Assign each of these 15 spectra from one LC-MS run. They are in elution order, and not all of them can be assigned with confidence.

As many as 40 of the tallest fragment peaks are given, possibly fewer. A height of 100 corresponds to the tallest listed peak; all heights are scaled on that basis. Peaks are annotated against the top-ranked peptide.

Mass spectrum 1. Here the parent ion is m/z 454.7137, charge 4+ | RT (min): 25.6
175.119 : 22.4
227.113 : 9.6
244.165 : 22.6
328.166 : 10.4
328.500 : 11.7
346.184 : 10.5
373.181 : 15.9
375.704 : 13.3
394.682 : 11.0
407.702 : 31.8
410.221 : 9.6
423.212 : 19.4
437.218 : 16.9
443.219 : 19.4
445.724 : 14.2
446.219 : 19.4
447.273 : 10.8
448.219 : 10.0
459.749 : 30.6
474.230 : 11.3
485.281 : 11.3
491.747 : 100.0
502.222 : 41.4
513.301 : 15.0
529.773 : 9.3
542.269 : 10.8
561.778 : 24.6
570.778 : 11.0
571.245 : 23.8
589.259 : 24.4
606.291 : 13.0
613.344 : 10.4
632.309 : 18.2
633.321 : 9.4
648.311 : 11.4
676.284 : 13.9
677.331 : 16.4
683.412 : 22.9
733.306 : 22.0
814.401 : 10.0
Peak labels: {"175.12": "y1", "677.33": "y5", "814.40": "y6", "407.70": "y6^2+", "443.22": "y7^2+", "491.75": "y8^2+", "328.17": "y8^3+", "542.27": "y9^2+", "570.78": "y10^2+", "373.18": "b3", "502.22": "b4", "589.26": "b5", "676.28": "b6", "733.31": "b7", "485.28": "y4-CH4SO", "375.70": "y6-CH4SO^2+", "459.75": "y8-CH4SO^2+", "561.78": "y10-H2O^2+", "227.11": "b2-NH3", "571.25": "b5-H2O", "474.23": "a4", "328.50": "y8^3+ iso1"}
Match: SREESSGTPAHQM[Oxidation]NLR, confident, 99%
Chemical formula: C71H118N26O28S
Cleavages seen: 10 of 15
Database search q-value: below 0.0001
Measured neutral mass: 1814.826 Da

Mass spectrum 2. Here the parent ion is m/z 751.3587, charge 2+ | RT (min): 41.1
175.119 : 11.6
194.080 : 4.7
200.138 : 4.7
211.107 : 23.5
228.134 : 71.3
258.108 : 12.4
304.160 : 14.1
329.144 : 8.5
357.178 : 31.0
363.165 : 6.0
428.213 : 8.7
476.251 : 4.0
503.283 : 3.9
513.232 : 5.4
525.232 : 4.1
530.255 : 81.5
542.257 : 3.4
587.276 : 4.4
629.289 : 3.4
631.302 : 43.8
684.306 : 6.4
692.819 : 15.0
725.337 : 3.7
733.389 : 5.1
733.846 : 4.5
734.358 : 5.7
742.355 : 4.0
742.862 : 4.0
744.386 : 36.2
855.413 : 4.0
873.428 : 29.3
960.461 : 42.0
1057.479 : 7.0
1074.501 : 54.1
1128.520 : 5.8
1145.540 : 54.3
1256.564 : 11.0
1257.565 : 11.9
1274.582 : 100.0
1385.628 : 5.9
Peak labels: {"175.12": "y1", "304.16": "y2", "530.26": "y4", "631.30": "y5", "744.39": "y6", "873.43": "y7", "960.46": "y8", "1074.50": "y9", "1145.54": "y10", "1274.58": "y11", "228.13": "b2", "357.18": "b3", "428.21": "b4", "542.26": "b5", "629.29": "b6", "513.23": "y4-NH3", "855.41": "y7-H2O", "1057.48": "y9-NH3", "1128.52": "y10-NH3", "1256.56": "y11-H2O", "1257.57": "y11-NH3", "692.82": "y12-H2O^2+", "211.11": "b2-NH3", "525.23": "b5-NH3", "200.14": "a2", "742.36": "precursor-H2O^2+", "258.11": "internal-QE", "329.14": "internal-QEA", "742.86": "precursor-H2O^2+ iso1"}
Match: VQEANSELTPEER, confident, 99%
Chemical formula: C61H100N18O26
Cleavages seen: 10 of 12
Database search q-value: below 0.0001
Measured neutral mass: 1500.703 Da

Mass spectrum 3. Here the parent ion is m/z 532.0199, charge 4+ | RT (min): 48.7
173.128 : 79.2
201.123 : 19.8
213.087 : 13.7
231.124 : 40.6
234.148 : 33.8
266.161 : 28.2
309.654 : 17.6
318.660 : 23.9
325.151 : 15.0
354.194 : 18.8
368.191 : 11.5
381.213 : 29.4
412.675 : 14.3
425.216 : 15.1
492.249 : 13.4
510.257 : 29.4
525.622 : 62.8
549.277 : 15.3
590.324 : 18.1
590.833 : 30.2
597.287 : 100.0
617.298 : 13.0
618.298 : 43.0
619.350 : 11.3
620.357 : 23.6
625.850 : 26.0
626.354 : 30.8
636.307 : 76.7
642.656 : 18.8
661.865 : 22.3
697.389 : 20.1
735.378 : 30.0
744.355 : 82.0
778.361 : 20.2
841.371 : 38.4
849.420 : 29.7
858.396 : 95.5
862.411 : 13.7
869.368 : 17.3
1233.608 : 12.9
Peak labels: {"778.36": "y7", "1233.61": "y12", "617.30": "y12^2+", "201.12": "b2", "173.13": "a2"}
Match: SLTGIEYKPVSATGSEDKDK, tentative, 60%; alternatively anything else, tentative, 40%
Measured neutral mass: 2124.050 Da
Likely co-fragmented peptide: KHPDASVNFSEFSK [z=3] - b2 266.16, y3 381.21, y4 510.26, b5 549.28, y5 597.29, b6 636.31, b7 735.38, y6 744.36, b8 849.42, y7 858.40

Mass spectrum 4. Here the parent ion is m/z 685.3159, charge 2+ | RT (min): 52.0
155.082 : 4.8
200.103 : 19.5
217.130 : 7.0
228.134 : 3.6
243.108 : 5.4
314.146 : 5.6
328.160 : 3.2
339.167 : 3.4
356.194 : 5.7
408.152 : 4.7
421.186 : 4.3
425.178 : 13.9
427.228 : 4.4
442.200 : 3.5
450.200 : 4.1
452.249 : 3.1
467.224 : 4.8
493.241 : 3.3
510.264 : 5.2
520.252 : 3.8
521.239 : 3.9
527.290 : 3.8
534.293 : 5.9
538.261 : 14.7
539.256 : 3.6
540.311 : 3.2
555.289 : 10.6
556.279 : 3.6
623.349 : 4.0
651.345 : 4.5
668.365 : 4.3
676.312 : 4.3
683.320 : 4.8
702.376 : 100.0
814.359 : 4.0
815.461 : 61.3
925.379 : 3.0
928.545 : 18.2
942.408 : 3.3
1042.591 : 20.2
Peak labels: {"421.19": "y3", "520.25": "y4", "683.32": "y5", "814.36": "y6", "942.41": "y7", "521.24": "y8^2+", "200.10": "b2", "556.28": "b5", "925.38": "y7-NH3", "538.26": "b5-H2O", "539.26": "b5-NH3", "676.31": "precursor-H2O^2+"}
Match: QAEVQMYVC[Carbamidomethyl]NK, confident, 99%
Chemical formula: C57H92N16O19S2
Cleavages seen: 7 of 10
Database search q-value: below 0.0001
Measured neutral mass: 1368.617 Da
Likely co-fragmented peptide: GAAQNIIPASTGAAK [z=2] - b4 328.16, b6 555.29, y8 702.38, y9 815.46, y10 928.55, y11 1042.59

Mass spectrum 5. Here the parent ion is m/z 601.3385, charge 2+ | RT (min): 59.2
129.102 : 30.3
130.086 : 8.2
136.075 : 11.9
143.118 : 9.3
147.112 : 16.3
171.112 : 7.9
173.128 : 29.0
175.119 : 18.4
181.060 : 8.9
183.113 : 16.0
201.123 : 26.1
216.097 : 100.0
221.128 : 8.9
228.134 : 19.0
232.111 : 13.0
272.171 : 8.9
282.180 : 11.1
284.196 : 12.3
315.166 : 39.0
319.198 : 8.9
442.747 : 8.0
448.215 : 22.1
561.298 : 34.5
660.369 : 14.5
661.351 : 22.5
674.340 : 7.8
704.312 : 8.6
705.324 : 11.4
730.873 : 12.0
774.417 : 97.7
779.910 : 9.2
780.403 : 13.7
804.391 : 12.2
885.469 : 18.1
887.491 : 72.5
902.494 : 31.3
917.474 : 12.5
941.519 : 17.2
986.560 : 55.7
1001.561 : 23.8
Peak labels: {"147.11": "y1", "319.20": "y3", "661.35": "y6", "902.49": "y8", "1001.56": "y9", "201.12": "b2", "129.10": "y1-H2O", "130.09": "y1-NH3", "885.47": "y8-NH3", "442.75": "y8-H2O^2+", "183.11": "b2-H2O", "282.18": "b3-H2O", "173.13": "a2"}
Match: VTVQLDQVTAK, confident, 99%
Chemical formula: C52H92N14O18
Cleavages seen: 5 of 10
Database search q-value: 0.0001
Measured neutral mass: 1200.662 Da

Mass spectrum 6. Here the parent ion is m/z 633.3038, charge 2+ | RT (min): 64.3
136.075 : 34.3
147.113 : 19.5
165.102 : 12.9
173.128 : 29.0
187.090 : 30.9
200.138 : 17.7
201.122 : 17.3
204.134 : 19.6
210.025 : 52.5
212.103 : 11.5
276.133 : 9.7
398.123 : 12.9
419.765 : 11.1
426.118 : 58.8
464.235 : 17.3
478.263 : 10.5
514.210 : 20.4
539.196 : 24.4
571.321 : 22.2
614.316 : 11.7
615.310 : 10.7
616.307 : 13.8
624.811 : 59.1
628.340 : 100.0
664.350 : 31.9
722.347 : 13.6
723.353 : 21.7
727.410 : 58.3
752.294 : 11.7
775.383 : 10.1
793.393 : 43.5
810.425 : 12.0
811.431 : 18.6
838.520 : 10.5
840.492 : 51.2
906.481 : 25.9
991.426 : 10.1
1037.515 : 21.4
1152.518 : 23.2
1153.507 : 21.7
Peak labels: {"147.11": "y1", "464.24": "y4", "664.35": "y6", "793.39": "y7", "906.48": "y8", "775.38": "y7-H2O"}
Match: [Gln->pyro-Glu]-QTM[Oxidation]LESLSTEK, fairly confident, 90%
Chemical formula: C52H88N12O22S
Cleavages seen: 5 of 10
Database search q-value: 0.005
Source protein: Golgin subfamily A member 5 (Golga5, G3I1H4)
Taxon: Cricetulus griseus
Measured neutral mass: 1264.593 Da

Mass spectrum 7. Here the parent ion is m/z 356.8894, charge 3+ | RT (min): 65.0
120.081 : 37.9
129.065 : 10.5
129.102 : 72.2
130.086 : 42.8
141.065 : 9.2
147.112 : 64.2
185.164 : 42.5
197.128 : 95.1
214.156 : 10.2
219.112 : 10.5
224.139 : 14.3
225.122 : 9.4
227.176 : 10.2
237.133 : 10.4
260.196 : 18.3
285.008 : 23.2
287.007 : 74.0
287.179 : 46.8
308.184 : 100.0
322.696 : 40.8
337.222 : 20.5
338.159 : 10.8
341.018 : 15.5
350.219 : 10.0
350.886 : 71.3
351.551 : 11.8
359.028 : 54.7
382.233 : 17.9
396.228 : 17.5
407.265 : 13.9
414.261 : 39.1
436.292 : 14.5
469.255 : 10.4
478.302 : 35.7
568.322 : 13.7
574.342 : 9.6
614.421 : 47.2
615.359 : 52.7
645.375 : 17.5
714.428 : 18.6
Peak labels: {"147.11": "y1", "260.20": "y2", "407.27": "y3", "478.30": "y4", "615.36": "y5", "308.18": "y5^2+", "714.43": "y6", "414.26": "y7^2+", "129.10": "y1-H2O", "130.09": "y1-NH3", "224.14": "b2-H2O", "225.12": "b2-NH3", "337.22": "b3-H2O", "436.29": "b4-H2O", "287.18": "b5-H2O^2+", "645.38": "b6-NH3", "322.70": "b6-H2O^2+", "396.23": "b7-H2O^2+", "214.16": "a2", "350.89": "precursor-H2O^3+", "219.11": "internal-AF", "227.18": "internal-LL", "237.13": "internal-VH", "350.22": "internal-LVH", "469.26": "internal-HAFI", "120.08": "imm. F"}
Match: QLLVHAFIK, confident, 99%
Chemical formula: C52H85N13O11
Cleavages seen: 7 of 8
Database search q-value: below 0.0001
Measured neutral mass: 1067.646 Da

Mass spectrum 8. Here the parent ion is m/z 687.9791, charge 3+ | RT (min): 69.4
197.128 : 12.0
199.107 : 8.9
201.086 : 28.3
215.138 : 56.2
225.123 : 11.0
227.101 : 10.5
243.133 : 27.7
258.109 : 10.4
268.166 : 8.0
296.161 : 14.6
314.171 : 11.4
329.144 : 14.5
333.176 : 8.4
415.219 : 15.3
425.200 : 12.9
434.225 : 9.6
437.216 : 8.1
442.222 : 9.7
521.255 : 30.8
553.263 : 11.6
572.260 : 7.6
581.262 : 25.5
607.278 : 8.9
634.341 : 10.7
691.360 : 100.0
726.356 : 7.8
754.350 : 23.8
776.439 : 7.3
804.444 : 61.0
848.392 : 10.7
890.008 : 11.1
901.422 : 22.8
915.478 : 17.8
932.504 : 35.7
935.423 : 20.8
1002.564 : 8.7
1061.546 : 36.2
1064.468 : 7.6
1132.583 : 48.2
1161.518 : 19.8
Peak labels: {"848.39": "y7", "935.42": "y8", "1064.47": "y9", "1161.52": "y10", "581.26": "y10^2+", "607.28": "b6", "754.35": "b7", "901.42": "b8", "572.26": "y10-H2O^2+", "726.36": "a7"}
Match: SEHGPVFFPESGQQDC[Carbamidomethyl]LK, fairly confident, 90%
Chemical formula: C90H132N24O30S
Cleavages seen: 6 of 17
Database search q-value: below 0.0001
Source protein: Zinc finger protein 512 (Znf512, A0A9J7GC14)
Taxon: Cricetulus griseus
Measured neutral mass: 2060.915 Da
Likely co-fragmented peptide: ELAEQLGLSTGEK [z=2] - b2 243.13, b3 314.17, y3 333.18, y4 434.23, y5 521.26, y6 634.34, y7 691.36, y8 804.44, y9 932.50, y10 1061.55, y11 1132.58

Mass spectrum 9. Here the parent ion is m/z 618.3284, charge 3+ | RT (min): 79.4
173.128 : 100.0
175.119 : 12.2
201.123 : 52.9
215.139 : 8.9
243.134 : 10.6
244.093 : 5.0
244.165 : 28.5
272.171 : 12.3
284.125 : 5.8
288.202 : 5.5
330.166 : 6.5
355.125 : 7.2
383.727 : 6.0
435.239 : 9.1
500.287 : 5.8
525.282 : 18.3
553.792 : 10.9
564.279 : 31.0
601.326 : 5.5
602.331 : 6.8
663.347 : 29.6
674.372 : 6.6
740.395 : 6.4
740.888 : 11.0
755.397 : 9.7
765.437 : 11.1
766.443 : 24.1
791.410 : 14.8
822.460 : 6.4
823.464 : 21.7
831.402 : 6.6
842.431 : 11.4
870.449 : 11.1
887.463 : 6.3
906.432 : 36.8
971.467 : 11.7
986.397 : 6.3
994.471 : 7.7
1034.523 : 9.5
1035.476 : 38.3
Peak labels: {"244.17": "y2", "740.89": "y13^2+", "791.41": "y14^2+", "870.45": "y16^2+", "201.12": "b2", "173.13": "a2"}
Match: ISATPQHLTAFEEAIPK, fairly confident, 90%
Chemical formula: C84H133N21O26
Cleavages seen: 5 of 16
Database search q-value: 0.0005
Source protein: Aspartyl aminopeptidase (Dnpep, A0A9J7F7L7)
Taxon: Cricetulus griseus
Measured neutral mass: 1851.963 Da

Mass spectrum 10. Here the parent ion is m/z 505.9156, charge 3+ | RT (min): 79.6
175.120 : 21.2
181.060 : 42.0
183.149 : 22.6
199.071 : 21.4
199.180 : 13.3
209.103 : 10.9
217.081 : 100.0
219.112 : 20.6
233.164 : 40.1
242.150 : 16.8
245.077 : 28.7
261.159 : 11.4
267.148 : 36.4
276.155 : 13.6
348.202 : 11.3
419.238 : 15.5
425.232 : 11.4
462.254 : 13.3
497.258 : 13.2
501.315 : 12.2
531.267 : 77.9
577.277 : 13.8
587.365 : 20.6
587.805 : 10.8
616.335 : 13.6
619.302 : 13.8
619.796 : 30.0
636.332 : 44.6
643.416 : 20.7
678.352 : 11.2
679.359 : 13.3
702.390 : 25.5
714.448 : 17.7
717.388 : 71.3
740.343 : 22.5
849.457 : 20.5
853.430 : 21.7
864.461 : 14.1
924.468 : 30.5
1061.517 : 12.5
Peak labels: {"276.16": "y2", "462.25": "y4", "577.28": "y5", "740.34": "y6", "853.43": "y7", "924.47": "y8", "1061.52": "y9", "531.27": "y9^2+", "587.81": "y10^2+", "636.33": "y11^2+", "245.08": "b2", "217.08": "a2", "348.20": "internal-PLH", "419.24": "internal-PLHA"}
Match: DEPLHALYDSVEK, confident, 99%
Chemical formula: C67H102N16O24
Cleavages seen: 9 of 12
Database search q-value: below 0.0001
Source protein: Asparagine synthetase [glutamine-hydrolyzing] (ASNS, P19891)
Taxon: Cricetulus griseus
Measured neutral mass: 1514.725 Da

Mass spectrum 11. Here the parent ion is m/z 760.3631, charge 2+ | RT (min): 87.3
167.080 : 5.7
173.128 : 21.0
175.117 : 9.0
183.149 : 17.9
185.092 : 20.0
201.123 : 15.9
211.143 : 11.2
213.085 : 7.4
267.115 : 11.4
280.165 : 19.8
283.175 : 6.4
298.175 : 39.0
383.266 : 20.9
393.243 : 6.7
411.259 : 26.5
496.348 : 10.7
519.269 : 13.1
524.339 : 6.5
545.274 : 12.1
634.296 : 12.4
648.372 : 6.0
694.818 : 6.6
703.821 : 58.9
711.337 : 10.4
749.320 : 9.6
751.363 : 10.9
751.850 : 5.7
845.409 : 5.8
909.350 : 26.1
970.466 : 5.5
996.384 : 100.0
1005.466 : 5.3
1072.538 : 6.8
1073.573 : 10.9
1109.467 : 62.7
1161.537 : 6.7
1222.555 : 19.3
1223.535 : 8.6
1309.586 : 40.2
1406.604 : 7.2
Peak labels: {"175.12": "y1", "519.27": "y4", "634.30": "y5", "749.32": "y6", "909.35": "y7", "996.38": "y8", "1109.47": "y9", "1222.56": "y10", "1309.59": "y11", "703.82": "y12^2+", "211.14": "b2", "298.18": "b3", "411.26": "b4", "524.34": "b5", "694.82": "y12-H2O^2+", "280.17": "b3-H2O", "183.15": "a2", "383.27": "a4", "496.35": "a5", "751.36": "precursor-H2O^2+", "751.85": "precursor-NH3^2+", "167.08": "internal-PS-H2O", "173.13": "internal-SL-CO", "185.09": "internal-PS", "201.12": "internal-SL"}
Match: LPSLLSC[Carbamidomethyl]DDVNMR, confident, 99%
Chemical formula: C62H106N18O22S2
Cleavages seen: 10 of 12
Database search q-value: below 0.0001
Source protein: Interferon-related developmental regulator 1 (Ifrd1, A0A8C2MY80)
Taxon: Cricetulus griseus
Measured neutral mass: 1518.712 Da

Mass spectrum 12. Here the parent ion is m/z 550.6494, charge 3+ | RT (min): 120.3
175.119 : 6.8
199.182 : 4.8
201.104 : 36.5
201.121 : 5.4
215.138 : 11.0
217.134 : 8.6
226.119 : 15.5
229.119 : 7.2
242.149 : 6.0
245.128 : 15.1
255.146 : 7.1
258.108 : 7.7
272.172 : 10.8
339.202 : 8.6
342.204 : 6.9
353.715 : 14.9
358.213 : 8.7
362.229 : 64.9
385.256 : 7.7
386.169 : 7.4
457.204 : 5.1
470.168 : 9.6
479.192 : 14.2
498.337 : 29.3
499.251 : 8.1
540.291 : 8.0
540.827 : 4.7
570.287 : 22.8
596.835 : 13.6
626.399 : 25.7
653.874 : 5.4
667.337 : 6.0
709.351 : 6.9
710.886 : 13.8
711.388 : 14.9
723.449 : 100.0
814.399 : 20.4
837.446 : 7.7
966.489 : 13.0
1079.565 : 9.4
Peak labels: {"175.12": "y1", "272.17": "y2", "385.26": "y3", "498.34": "y4", "626.40": "y5", "723.45": "y6", "362.23": "y6^2+", "540.83": "y9^2+", "258.11": "b3", "386.17": "b4", "499.25": "b5", "570.29": "b6", "667.34": "b7", "814.40": "b8", "255.15": "y2-NH3", "353.72": "y6-NH3^2+", "217.13": "internal-PF-CO", "226.12": "internal-PQ", "242.15": "internal-QL", "245.13": "internal-PF", "339.20": "internal-LPQ", "358.21": "internal-PFL"}
Match: AGEQLAPFLPQLIPR, confident, 99%
Chemical formula: C77H124N20O20
Cleavages seen: 12 of 14
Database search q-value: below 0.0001
Source protein: Proteasome adapter and scaffold protein ECM29 (Ecpas, A0A9J7JAL6)
Taxon: Cricetulus griseus
Measured neutral mass: 1648.926 Da

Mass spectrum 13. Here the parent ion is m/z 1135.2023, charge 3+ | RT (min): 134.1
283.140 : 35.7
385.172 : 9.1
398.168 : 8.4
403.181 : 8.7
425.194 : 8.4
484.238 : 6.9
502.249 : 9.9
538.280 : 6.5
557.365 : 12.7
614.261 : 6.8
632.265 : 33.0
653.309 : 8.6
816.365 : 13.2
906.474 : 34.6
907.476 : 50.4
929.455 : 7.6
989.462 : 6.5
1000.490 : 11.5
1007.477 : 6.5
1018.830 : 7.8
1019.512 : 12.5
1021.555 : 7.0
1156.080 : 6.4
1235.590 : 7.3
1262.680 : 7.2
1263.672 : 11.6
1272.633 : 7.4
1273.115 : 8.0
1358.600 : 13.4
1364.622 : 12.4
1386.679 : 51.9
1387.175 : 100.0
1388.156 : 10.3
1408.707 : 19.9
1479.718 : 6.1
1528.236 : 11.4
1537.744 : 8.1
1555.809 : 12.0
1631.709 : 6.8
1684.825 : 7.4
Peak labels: {"557.37": "y5", "1408.71": "y12", "1537.74": "y13", "1684.83": "y14", "1272.63": "y21^2+", "1386.68": "y23^2+", "1018.83": "y26^3+", "632.27": "b6", "614.26": "b6-H2O", "989.46": "b17-H2O^2+", "1358.60": "b23-NH3^2+", "283.14": "internal-PGQ", "398.17": "internal-DPGQ", "1387.18": "y23^2+ iso1"}
Match: FSDPGQPMSFVLEFHFEPNDYFTNPVLTK, tentative, 60%; alternatively anything else, tentative, 40%
Measured neutral mass: 3402.585 Da

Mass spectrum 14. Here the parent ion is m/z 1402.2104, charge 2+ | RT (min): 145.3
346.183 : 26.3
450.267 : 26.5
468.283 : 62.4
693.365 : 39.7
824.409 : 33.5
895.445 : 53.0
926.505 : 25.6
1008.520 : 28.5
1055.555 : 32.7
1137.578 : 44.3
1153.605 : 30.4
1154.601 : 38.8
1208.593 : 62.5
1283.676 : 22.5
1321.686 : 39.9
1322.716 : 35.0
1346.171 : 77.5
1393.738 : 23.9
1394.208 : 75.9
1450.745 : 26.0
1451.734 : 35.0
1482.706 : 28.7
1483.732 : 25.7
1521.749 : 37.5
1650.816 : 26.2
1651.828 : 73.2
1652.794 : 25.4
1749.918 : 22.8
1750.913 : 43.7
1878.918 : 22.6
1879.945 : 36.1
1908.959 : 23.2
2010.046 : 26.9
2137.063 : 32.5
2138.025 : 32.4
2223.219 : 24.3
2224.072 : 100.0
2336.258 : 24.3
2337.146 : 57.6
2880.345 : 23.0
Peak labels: {"346.18": "y3", "693.37": "y6", "824.41": "y7", "895.45": "y8", "1008.52": "y9", "1137.58": "y10", "1208.59": "y11", "1321.69": "y12", "1450.75": "y13", "1521.75": "y14", "1650.82": "y15", "1749.92": "y16", "1878.92": "y17", "468.28": "b5", "1153.61": "b11", "1482.71": "b14", "1908.96": "b18", "450.27": "b5-H2O", "1154.60": "b11 iso1", "1750.91": "y16 iso1"}
Match: IPGTVLSQEEVEAELAELAMSFLGNR, confident, 99%
Chemical formula: C122H199N31O42S
Cleavages seen: 14 of 25
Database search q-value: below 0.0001
Measured neutral mass: 2802.406 Da

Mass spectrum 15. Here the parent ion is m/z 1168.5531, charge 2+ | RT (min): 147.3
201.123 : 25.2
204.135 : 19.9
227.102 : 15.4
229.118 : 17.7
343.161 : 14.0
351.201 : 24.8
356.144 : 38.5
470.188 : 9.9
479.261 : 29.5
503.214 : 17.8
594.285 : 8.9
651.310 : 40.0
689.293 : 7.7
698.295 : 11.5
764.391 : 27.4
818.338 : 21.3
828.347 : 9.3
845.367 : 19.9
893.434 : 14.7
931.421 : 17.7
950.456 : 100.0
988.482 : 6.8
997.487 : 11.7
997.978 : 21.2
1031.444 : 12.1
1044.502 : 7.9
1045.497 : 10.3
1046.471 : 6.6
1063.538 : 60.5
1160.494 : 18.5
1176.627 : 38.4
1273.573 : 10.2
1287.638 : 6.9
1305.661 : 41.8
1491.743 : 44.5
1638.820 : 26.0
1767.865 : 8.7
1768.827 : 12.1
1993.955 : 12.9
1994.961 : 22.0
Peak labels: {"204.14": "y2", "351.20": "y3", "479.26": "y5", "594.29": "y6", "651.31": "y7", "764.39": "y8", "893.43": "y9", "950.46": "y10", "1063.54": "y11", "1176.63": "y12", "1305.66": "y13", "1491.74": "y14", "1638.82": "y15", "1767.87": "y16", "1993.96": "y18", "997.49": "y18^2+", "229.12": "b2", "343.16": "b3", "698.30": "b6", "845.37": "b7", "1031.44": "b8", "1160.49": "b9", "1273.57": "b10", "988.48": "y18-H2O^2+", "1045.50": "y19-H2O^2+", "828.35": "b7-NH3", "201.12": "a2", "227.10": "internal-PE", "356.14": "internal-PEE", "470.19": "internal-NPEE", "503.21": "internal-PEEF", "689.29": "internal-PEEFW", "818.34": "internal-PEEFWE", "1994.96": "y18 iso1"}
Match: DLNPEEFWEIIGELGDGAFGK, confident, 99%
Chemical formula: C107H154N24O35
Cleavages seen: 16 of 20
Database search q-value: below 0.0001
Measured neutral mass: 2335.092 Da

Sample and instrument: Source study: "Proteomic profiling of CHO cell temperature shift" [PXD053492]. The sample derives from Cricetulus griseus. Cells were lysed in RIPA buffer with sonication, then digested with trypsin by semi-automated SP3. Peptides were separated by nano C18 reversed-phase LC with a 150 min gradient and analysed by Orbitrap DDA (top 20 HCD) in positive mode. Sample details: strain: CHO-K1 (monoclonal antibody producing); material: cells; medium: SFM-II; treatment: 37 °C (no shift). Digestion enzyme: trypsin. Precursors were fragmented using HCD; instrument: Orbitrap Eclipse.